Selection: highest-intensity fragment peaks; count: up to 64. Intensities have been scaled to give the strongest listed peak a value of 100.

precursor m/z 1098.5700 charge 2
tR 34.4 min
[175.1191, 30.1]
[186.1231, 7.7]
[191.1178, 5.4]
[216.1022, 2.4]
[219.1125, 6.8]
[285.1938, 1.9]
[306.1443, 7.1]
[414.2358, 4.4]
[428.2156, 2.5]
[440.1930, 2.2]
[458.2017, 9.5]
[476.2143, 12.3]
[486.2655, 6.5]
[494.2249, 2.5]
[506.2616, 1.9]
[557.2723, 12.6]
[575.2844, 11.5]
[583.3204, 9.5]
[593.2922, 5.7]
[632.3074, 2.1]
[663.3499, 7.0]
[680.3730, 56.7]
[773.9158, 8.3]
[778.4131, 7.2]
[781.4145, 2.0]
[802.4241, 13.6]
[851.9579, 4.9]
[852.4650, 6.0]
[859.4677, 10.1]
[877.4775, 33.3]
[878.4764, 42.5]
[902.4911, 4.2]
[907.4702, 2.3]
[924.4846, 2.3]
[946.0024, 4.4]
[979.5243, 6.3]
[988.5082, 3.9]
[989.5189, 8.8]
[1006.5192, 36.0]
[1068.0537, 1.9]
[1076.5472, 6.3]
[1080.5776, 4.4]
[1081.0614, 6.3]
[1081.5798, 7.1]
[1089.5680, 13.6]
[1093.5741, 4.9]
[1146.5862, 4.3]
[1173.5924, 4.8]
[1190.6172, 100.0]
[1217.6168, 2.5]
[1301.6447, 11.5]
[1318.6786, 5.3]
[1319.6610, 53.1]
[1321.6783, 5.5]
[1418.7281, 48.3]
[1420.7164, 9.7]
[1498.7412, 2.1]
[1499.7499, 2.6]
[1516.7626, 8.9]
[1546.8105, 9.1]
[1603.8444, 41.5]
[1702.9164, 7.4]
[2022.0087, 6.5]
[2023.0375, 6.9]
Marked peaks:
y1 175.12
y4 486.27
y5 583.32
y6 680.37
y7 781.41
y8 878.48
y9 979.52
y10 1093.57
y11 1190.62
y12 1319.66
y13 1418.73
y14 1546.81
y14++ 773.92
y15 1603.84
y15++ 802.42
y16 1702.92
y16++ 851.96
y17++ 902.49
y18++ 946.00
y19++ 989.52
b2 219.11
b3 306.14
b5 494.22
b6 593.29
b8 778.41
b9 877.48
b10 1006.52
b12 1217.62
b13 1318.68
b15 1516.76
b20 2022.01
y6-NH3 663.35
y10-NH3 1076.55
y11-NH3 1173.59
b5-H2O 476.21
b6-H2O 575.28
b7-H2O 632.31
b9-H2O 859.47
b10-H2O 988.51
b13-NH3 1301.64
b15-H2O 1498.74
b15-NH3 1499.75
a2 191.12
precursor-H2O++ 1089.57
int GK 186.12
int VGK 285.19
int GKVE 414.24
int PPPVD 506.26
y16++ isotope 852.47
Best hit: AFSSTVGKVEPNTPTPPPVDR
Match probability: 99%
PTMs: none
Elemental formula: C97H154N26O32
Precursor mass error: +1.5 ppm
Explained intensity: 90%
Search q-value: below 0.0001
Precursor neutral mass: 2195.125 Da
Order taken from the database: A1-F2, P18-D20

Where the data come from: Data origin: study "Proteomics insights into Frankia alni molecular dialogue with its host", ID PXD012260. Organism(s): Frankia alni ACN14a. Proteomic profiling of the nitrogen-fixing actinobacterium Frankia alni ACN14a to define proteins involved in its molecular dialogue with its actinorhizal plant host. Experimental condition: strain: ACN14a. Digested with trypsin. Spectra were acquired on Q Exactive.